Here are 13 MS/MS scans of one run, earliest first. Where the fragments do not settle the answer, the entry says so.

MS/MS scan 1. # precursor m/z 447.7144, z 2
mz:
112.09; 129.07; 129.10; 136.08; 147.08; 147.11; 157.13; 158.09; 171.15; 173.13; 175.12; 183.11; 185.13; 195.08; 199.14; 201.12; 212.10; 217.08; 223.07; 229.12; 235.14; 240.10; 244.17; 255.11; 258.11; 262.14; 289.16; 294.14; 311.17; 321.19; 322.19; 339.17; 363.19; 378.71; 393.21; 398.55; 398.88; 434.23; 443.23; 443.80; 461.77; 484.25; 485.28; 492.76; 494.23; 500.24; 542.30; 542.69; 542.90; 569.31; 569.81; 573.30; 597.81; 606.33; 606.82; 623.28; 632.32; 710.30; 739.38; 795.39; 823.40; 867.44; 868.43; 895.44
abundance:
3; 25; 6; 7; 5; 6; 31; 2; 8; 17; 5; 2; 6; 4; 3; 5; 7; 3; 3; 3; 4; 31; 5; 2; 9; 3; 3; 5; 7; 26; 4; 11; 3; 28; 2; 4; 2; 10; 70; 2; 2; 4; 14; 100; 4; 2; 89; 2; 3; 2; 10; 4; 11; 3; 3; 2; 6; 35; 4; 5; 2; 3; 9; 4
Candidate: AISEMTDK
Match probability: 90%
Close rivals: n/a
Modified residues: none | Bonds covered: 7 of 7 | Organism: Homo sapiens
Annotated peaks:
129.10,y(1)-H2O
147.11,y(1)
157.13,a(2)
185.13,b(2)
244.17,a(3)
262.14,y(2)
363.19,y(3)
494.23,y(4)
623.28,y(5)
710.30,y(6)
823.40,y(7)

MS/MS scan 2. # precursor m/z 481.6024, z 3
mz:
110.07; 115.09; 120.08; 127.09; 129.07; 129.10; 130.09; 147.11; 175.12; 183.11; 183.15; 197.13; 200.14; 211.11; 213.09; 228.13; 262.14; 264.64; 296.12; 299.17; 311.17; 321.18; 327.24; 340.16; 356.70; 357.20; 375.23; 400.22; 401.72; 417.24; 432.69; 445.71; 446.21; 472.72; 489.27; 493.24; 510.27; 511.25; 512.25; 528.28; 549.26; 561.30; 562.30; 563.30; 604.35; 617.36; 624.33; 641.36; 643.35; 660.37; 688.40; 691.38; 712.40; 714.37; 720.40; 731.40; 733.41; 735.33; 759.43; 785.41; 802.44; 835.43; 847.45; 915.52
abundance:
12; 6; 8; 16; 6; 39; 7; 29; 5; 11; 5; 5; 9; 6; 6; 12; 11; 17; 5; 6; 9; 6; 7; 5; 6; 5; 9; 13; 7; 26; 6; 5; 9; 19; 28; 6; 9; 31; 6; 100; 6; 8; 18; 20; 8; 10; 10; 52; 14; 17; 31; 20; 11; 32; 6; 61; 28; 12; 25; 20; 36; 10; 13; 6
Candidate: KAEAQIAAK[Carbamyl]NLDK
Match probability: 90%
Close rivals: n/a
Modified residues: carbamylation on K9 | Bonds covered: 10 of 12 | Organism: Homo sapiens
Annotated peaks:
129.10,y(1)-H2O
130.09,y(1)-NH3
147.11,y(1)
183.11,b(2)-NH3
200.14,b(2)
228.13,internal-NL
262.14,y(2)
264.64,b(5)^2+
311.17,b(3)-H2O
321.18,b(6)^2+
356.70,b(7)^2+
357.20,y(6)-H2O^2+
375.23,y(3)
400.22,b(4)
401.72,y(7)^2+
489.27,y(4)
510.27,b(5)-H2O
511.25,b(5)-NH3
528.28,b(5)
624.33,b(6)-NH3
641.36,b(6)
643.35,y(5)-NH3
660.37,y(5)
712.40,b(7)
714.37,y(6)-NH3
731.40,y(6)
785.41,y(7)-NH3
802.44,y(7)
915.52,y(8)

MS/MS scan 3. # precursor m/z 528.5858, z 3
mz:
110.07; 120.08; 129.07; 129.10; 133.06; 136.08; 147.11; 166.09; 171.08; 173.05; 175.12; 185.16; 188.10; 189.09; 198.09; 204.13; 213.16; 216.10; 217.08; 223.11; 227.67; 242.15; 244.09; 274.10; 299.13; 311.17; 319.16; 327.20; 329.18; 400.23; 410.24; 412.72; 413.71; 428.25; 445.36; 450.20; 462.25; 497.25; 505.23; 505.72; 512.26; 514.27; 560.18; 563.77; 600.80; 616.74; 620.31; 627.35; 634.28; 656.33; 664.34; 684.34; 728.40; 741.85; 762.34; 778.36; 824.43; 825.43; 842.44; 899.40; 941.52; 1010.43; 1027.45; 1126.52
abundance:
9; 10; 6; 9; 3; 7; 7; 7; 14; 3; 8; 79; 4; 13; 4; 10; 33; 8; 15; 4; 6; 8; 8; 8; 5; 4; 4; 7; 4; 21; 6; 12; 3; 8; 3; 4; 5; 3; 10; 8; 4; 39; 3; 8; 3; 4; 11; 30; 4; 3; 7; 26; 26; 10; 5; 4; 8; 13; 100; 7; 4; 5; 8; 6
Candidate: TDGALVQHQEWDGK
Match probability: 99%
Close rivals: n/a
Modified residues: none | Bonds covered: 12 of 13
Annotated peaks:
110.07,immonium H
129.10,y(1)-H2O
147.11,y(1)
189.09,a(2)
204.13,y(2)
217.08,b(2)
242.15,internal-GAL
244.09,internal-DGA
274.10,b(3)
319.16,y(3)
450.20,y(7)^2+
505.23,y(8)-H2O^2+
505.72,y(8)-NH3^2+
563.77,y(9)^2+
620.31,y(10)^2+
634.28,y(5)
684.34,y(12)^2+
741.85,y(13)^2+
762.34,y(6)
899.40,y(7)
1010.43,y(8)-NH3
1027.45,y(8)
1126.52,y(9)

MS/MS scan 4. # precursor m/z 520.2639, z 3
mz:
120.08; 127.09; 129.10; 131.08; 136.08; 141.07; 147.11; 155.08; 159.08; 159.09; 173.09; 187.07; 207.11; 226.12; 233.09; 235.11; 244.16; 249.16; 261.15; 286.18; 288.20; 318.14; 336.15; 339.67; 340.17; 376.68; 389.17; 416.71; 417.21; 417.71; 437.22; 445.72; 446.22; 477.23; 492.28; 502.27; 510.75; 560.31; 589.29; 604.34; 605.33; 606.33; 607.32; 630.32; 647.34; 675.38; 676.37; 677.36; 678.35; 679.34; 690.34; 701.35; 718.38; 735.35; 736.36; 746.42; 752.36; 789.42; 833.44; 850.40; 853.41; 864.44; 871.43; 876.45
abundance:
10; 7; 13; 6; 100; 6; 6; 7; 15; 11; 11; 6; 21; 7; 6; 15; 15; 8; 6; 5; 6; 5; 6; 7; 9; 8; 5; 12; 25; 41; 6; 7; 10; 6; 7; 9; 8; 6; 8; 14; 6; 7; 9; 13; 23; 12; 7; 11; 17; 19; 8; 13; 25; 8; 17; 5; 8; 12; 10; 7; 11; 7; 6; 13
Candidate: YATALYSAASK[Carbamyl]QNK
Match probability: 90%
Close rivals: n/a
Modified residues: carbamylation on K11 | Bonds covered: 9 of 13 | Organism: Homo sapiens
Annotated peaks:
129.10,y(1)-H2O
131.08,y(2)^2+
136.08,immonium Y
147.11,y(1)
207.11,a(2)
235.11,b(2)
261.15,y(2)
286.18,internal-TAL
318.14,b(3)-H2O
336.15,b(3)
502.27,b(5)-H2O
560.31,y(4)
630.32,y(5)-NH3
647.34,y(5)
701.35,y(6)-NH3
718.38,y(6)
752.36,b(7)-H2O
789.42,y(7)
876.45,y(8)

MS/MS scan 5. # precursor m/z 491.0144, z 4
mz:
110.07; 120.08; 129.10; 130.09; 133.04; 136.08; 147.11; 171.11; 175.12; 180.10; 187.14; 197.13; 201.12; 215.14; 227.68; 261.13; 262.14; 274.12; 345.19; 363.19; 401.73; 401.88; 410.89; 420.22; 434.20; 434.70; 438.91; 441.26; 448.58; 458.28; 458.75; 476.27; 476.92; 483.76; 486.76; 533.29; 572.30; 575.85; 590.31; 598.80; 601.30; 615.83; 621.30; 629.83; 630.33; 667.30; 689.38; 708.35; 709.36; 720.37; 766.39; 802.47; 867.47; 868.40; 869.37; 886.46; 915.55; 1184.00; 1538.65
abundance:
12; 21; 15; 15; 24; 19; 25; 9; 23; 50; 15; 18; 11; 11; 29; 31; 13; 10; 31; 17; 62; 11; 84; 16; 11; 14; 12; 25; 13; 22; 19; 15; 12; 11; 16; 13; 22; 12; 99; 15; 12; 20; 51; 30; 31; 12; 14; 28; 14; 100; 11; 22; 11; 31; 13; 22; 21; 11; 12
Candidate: HRPQVAIIC[Carbamidomethyl]GS[Dehydrated]GLGGLTDK
Match probability: 85%
Close rivals: n/a
Modified residues: carbamidomethylation on C9 and dehydration on S11 | Bonds covered: 11 of 18 | Organism: Homo sapiens
Annotated peaks:
110.07,immonium H
129.10,y(1)-H2O
130.09,y(1)-NH3
133.04,immonium C(cam)
147.11,y(1)
262.14,y(2)
345.19,b(6)^2+
363.19,y(3)
401.73,b(7)^2+
420.22,b(12)^3+
458.28,b(8)^2+
476.27,y(4)
476.92,b(14)^3+
486.76,precursor-NH3^4+
533.29,y(5)
572.30,y(6)-H2O
590.31,y(6)
629.83,b(12)^2+
630.33,b(12)^2+ M+1
689.38,b(6)
802.47,b(7)
886.46,y(10)
915.55,b(8)

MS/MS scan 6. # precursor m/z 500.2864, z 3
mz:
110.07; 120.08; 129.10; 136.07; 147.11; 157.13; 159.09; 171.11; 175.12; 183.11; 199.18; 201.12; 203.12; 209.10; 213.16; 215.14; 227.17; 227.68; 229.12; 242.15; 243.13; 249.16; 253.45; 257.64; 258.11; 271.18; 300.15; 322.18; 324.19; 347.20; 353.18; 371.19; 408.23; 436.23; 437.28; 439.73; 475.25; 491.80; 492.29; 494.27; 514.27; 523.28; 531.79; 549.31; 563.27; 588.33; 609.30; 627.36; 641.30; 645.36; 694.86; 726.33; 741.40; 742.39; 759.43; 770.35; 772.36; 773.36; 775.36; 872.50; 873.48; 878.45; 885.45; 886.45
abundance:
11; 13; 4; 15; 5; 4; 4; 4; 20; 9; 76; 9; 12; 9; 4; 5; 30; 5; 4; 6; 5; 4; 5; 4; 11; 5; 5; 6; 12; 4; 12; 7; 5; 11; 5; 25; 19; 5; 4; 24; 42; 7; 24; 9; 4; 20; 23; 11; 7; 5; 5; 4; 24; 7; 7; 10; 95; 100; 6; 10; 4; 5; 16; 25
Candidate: [Glu->pyro-Glu]-EVLLLAHNLPQNR
Match probability: 70%
Close rivals: n/a
Annotated peaks:
110.07,immonium H
175.12,y(1)
183.11,a(2)
257.64,y(4)^2+
324.19,b(3)
436.23,internal-LAHN
437.28,b(4)
439.73,y(7)^2+
475.25,y(8)^2+
514.27,y(4)
523.28,y(9)-NH3^2+
531.79,y(9)^2+
588.33,y(10)^2+
627.36,y(5)
741.40,y(6)
872.50,b(8)
878.45,y(7)

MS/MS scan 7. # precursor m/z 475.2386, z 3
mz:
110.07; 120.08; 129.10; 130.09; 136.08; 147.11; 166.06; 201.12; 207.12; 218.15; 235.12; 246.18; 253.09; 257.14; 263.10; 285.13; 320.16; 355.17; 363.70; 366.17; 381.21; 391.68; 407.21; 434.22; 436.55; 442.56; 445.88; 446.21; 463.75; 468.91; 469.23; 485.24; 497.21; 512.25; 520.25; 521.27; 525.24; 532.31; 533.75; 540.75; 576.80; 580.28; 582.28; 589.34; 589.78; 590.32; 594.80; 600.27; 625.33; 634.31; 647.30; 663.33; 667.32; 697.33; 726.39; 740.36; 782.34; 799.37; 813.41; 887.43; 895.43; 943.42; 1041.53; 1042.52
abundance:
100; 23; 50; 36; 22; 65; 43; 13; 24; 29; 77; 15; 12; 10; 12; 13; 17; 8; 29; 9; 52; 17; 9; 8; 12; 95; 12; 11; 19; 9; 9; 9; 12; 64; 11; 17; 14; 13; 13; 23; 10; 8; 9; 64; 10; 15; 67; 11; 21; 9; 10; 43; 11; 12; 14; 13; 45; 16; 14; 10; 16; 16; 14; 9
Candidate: LDHK[Carbamyl]FDLMYAK
Match probability: 55%
Close rivals: [Carbamyl]-LDHKFDLMYAK (prob. 30%)
Annotated peaks (top candidate):
110.07,immonium H
120.08,immonium F
129.10,y(1)-H2O
130.09,y(1)-NH3
136.08,immonium Y
147.11,y(1)
201.12,a(2)
218.15,y(2)
253.09,internal-DH
263.10,internal-FD
366.17,b(3)
381.21,y(3)
391.68,b(6)-NH3^2+
469.23,precursor-H2O^3+
512.25,y(4)
520.25,b(4)-NH3
589.78,y(9)-NH3^2+
625.33,y(5)
647.30,y(10)-NH3^2+
667.32,b(5)-NH3
740.36,y(6)
782.34,b(6)-NH3
799.37,b(6)
887.43,y(7)
895.43,b(7)-NH3

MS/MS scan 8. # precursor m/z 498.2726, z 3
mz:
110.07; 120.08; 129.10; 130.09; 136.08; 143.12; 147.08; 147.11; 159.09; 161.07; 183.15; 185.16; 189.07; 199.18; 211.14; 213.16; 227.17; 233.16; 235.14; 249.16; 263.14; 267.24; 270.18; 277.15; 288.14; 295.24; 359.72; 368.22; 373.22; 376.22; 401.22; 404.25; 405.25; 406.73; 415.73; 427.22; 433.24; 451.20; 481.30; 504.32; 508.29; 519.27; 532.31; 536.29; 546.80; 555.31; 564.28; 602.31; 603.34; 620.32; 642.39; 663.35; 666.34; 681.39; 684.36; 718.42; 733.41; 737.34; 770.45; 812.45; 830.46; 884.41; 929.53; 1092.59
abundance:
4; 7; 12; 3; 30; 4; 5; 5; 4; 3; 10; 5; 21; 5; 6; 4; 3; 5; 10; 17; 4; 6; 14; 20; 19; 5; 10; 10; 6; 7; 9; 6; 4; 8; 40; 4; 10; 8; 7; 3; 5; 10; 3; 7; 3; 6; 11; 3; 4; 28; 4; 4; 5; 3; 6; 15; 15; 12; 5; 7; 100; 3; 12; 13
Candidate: MGVIYVPLTDKEK
Match probability: 99%
Close rivals: n/a
Modified residues: none | Bonds covered: 11 of 12 | Organism: Homo sapiens
Annotated peaks:
129.10,y(1)-H2O
130.09,y(1)-NH3
136.08,immonium Y
147.11,y(1)
161.07,a(2)
183.15,internal-PL-CO
185.16,internal-VI-CO
189.07,b(2)
211.14,internal-PL
213.16,internal-VI
235.14,internal-YV-CO
249.16,internal-IY-CO
263.14,internal-YV
270.18,internal-GVI
277.15,internal-IY
288.14,b(3)
373.22,a(4)
376.22,internal-VIY
401.22,b(4)
404.25,y(3)
406.73,y(7)-H2O^2+
415.73,y(7)^2+
427.22,internal-PLTD
433.24,internal-GVIY
519.27,y(4)
536.29,a(5)
546.80,y(9)^2+
555.31,internal-PLTDK
564.28,b(5)
602.31,y(5)-H2O
603.34,y(10)^2+
620.32,y(5)
663.35,b(6)
681.39,y(12)^2+
733.41,y(6)
812.45,y(7)-H2O
830.46,y(7)
929.53,y(8)
1092.59,y(9)

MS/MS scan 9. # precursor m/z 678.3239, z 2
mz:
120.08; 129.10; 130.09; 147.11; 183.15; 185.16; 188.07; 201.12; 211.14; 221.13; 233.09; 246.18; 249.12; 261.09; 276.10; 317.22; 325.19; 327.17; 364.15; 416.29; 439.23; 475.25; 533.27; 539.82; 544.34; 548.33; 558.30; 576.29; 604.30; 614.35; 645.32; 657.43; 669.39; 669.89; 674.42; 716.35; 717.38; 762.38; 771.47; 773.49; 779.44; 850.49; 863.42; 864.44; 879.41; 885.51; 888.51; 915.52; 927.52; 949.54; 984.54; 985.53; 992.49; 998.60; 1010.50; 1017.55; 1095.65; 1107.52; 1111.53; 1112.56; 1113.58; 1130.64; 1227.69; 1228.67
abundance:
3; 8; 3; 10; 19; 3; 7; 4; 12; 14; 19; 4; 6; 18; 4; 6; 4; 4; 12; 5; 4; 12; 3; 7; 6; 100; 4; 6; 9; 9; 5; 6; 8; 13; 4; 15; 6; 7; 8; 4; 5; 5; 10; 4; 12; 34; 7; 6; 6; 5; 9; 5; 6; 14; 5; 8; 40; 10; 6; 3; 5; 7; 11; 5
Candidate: TFDLYANVRPC[Carbamidomethyl]
Match probability: 90%
Close rivals: n/a
Modified residues: carbamidomethylation on C11 | Bonds covered: 6 of 10 | Organism: Homo sapiens
Annotated peaks:
120.08,immonium F
221.13,a(2)
249.12,b(2)
276.10,y(2)
364.15,b(3)
645.32,y(5)
716.35,y(6)
879.41,y(7)
992.49,y(8)
1107.52,y(9)

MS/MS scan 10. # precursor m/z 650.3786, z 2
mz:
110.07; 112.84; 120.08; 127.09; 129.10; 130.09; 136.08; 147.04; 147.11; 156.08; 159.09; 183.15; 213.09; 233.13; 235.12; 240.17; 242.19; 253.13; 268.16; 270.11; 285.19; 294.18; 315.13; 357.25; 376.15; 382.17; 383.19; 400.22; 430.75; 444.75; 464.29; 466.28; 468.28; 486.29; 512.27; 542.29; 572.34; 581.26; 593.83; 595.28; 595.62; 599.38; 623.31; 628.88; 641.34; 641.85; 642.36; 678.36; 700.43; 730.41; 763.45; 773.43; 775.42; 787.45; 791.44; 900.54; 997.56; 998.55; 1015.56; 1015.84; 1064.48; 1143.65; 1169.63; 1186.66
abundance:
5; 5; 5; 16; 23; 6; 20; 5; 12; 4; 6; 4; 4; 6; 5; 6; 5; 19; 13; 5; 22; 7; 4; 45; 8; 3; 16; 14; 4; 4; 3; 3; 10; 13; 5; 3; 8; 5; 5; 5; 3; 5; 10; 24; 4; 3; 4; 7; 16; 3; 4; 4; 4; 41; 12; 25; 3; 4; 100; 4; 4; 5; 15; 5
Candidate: IK[Carbamyl]DLSTIEPLK
Match probability: 90%
Close rivals: n/a
Modified residues: carbamylation on K2 | Bonds covered: 9 of 10
Annotated peaks:
129.10,y(1)-H2O
130.09,y(1)-NH3
147.11,y(1)
242.19,y(2)-H2O
268.16,b(2)-NH3
285.19,b(2)
357.25,y(3)
383.19,b(3)-NH3
400.22,b(3)
468.28,y(4)-H2O
486.29,y(4)
512.27,b(9)-NH3^2+
593.83,y(10)^2+
599.38,y(5)
700.43,y(6)
787.45,y(7)
900.54,y(8)
997.56,y(9)-H2O
998.55,y(9)-H2O M+1
1015.56,y(9)
1169.63,y(10)-NH3
1186.66,y(10)

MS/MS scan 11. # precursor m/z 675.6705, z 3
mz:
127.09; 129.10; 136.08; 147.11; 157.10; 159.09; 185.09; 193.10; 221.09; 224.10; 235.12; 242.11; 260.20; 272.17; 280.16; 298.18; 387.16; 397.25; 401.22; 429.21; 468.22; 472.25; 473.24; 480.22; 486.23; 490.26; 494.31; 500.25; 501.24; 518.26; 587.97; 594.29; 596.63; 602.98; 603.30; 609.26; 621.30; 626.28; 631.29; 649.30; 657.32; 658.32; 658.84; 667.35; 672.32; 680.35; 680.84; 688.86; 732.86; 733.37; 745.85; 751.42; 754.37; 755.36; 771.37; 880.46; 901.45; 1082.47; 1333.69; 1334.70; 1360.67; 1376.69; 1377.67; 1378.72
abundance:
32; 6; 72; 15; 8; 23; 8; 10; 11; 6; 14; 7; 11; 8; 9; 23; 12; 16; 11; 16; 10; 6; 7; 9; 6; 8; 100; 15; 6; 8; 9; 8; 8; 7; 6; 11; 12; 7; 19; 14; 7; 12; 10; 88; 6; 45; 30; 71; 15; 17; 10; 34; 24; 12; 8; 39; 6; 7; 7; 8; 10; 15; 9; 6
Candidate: YGPSLMPGGNK[Carbamyl]EAWPHIK
Match probability: 75%
Close rivals: n/a
Annotated peaks:
129.10,y(1)-H2O
136.08,immonium Y
147.11,y(1)
157.10,internal-PS-CO
159.09,immonium W
185.09,internal-PS
193.10,a(2)
221.09,b(2)
224.10,internal-GPS-H2O
235.12,internal-PH
242.11,internal-GPS
260.20,y(2)
280.16,internal-PSL-H2O
298.18,internal-PSL
387.16,b(4)-H2O
397.25,y(3)
486.23,internal-NK[Carbamyl]EA
490.26,a(5)
494.31,y(4)
500.25,b(5)-H2O
518.26,b(5)
621.30,a(6)
631.29,b(6)-H2O
649.30,b(6)
688.86,y(12)^2+
745.85,y(13)-NH3^2+
751.42,y(6)
754.37,y(13)^2+
880.46,y(7)

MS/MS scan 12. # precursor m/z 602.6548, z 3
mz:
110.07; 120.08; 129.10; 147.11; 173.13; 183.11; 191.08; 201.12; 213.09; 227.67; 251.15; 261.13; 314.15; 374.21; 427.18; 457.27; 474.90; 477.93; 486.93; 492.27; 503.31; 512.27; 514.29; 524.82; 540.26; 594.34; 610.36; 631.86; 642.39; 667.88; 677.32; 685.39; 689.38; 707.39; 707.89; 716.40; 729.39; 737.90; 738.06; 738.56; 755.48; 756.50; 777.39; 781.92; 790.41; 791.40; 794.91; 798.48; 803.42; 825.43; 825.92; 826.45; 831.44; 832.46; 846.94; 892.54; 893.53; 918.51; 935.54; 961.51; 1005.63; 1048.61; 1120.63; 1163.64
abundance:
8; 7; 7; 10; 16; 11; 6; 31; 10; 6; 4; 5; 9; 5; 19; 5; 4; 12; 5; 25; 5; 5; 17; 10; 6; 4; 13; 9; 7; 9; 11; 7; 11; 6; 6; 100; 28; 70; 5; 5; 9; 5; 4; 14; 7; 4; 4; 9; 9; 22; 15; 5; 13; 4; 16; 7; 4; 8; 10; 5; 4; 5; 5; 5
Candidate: ISMPDVDLHLK[Carbamyl]GPNVK
Match probability: 85%
Close rivals: n/a
Modified residues: carbamylation on K11 | Bonds covered: 13 of 15 | Organism: Homo sapiens
Annotated peaks:
110.07,immonium H
129.10,y(1)-H2O
147.11,y(1)
173.13,a(2)
183.11,b(2)-H2O
201.12,b(2)
213.09,internal-PD
251.15,internal-LH
314.15,b(3)-H2O
427.18,internal-PDVD
457.27,y(4)
492.27,y(13)^3+
514.29,y(5)
524.82,y(9)^2+
540.26,internal-PDVDL
631.86,y(11)^2+
677.32,internal-PDVDLH
685.39,y(6)
689.38,y(12)^2+
729.39,y(13)-NH3^2+
737.90,y(13)^2+
794.91,y(14)-NH3^2+
798.48,y(7)
803.42,y(14)^2+
846.94,y(15)^2+
918.51,y(8)-NH3
935.54,y(8)
1048.61,y(9)
1163.64,y(10)

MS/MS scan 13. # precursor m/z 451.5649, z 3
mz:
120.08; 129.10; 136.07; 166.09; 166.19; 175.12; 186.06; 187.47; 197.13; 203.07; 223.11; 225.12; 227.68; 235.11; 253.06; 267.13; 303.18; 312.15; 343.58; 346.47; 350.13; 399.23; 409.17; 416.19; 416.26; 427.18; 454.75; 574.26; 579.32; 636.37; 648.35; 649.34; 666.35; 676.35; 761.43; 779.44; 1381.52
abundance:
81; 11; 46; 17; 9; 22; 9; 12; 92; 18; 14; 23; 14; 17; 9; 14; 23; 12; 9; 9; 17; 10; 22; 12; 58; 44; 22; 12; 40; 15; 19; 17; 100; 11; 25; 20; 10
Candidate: [Glu->pyro-Glu]-ELSDFISYLQR
Match probability: 70%
Close rivals: n/a
Annotated peaks:
120.08,immonium F
136.07,immonium Y
175.12,y(1)
197.13,a(2)
203.07,internal-SD
225.12,b(2)
303.18,y(2)
312.15,b(3)
350.13,internal-SDF
399.23,y(3)-NH3
409.17,b(4)-H2O
416.26,y(3)
427.18,b(4)
454.75,y(7)-H2O^2+
574.26,b(5)
579.32,y(4)
648.35,y(5)-H2O
649.34,y(5)-NH3
666.35,y(5)
761.43,y(6)-H2O
779.44,y(6)

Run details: Sample origin: Homo sapiens. Biopsy ground in liquid nitrogen, TCA/acetone precipitation, urea solubilisation, reduction/alkylation, trypsin digestion; EASY-nLC 1200 nanoflow LC, Orbitrap Exploris 480, label-free. The sample: material: colon biopsy tissue; clinical group: severe ulcerative colitis; treatment: none (no infliximab history). Proteins were subjected to digestion with trypsin. Peptides were fragmented with HCD and the spectra were recorded on Orbitrap Exploris 480.